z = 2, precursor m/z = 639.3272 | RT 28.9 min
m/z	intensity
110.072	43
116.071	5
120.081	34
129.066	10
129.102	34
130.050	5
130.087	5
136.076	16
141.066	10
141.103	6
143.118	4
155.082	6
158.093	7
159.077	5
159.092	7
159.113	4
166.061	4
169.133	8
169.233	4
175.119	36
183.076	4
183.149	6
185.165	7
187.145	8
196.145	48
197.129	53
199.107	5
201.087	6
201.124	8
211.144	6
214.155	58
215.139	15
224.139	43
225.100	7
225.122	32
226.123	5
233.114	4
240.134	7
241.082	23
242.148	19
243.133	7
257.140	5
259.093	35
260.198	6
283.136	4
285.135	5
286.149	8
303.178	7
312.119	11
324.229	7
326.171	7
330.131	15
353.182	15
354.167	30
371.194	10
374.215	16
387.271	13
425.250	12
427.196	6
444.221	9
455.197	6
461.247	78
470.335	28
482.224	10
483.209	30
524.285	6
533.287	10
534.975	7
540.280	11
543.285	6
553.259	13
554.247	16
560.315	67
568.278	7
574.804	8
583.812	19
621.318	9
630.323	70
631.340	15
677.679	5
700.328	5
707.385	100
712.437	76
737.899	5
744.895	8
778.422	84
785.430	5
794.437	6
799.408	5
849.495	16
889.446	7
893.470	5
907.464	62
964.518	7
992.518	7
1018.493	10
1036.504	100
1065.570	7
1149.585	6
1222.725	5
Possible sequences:
1. QLEEAFVSAQR	near certain, 99%
Precursor error: -1.0 ppm; Bonds covered: 10 of 10; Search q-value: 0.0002; Residues the ladder does not order: none
Matched peaks:
y9+	1036.504
y6+	707.385
y7+	778.422
y4+	461.247
parent-H2O++	630.323
y5+	560.315
y8+	907.464
a2+	214.155
b2-H2O+	224.139
y1+	175.119
int. EE	259.093
F immonium	120.081
b2-NH3+	225.122
b3-NH3+	354.167
b4-NH3+	483.209
int. EE-H2O	241.082
b2+	242.148
b5-NH3+	554.247
y3+	374.215
int. EEA	330.131
int. LE-CO	215.139
b3-H2O+	353.182
b5-H2O+	553.259
int. EEA-H2O	312.119
int. SA-H2O	141.066
b4-H2O+	482.224
b3+	371.194
y9-H2O+	1018.493
y4-NH3+	444.221
y2-NH3+	286.149
y8-H2O+	889.446
int. LE	243.133
y1-NH3+	158.093
y2+	303.178
y10+	1149.585
y5-NH3+	543.285
int. EA	201.087
b7-H2O+	799.408
int. SA	159.077
b6-H2O+	700.328
b2-NH3+ M+1	226.123
int. EA-H2O	183.076

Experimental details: Proteins were proteolysed with trypsin. Instrument: Q Exactive; fragmentation: HCD.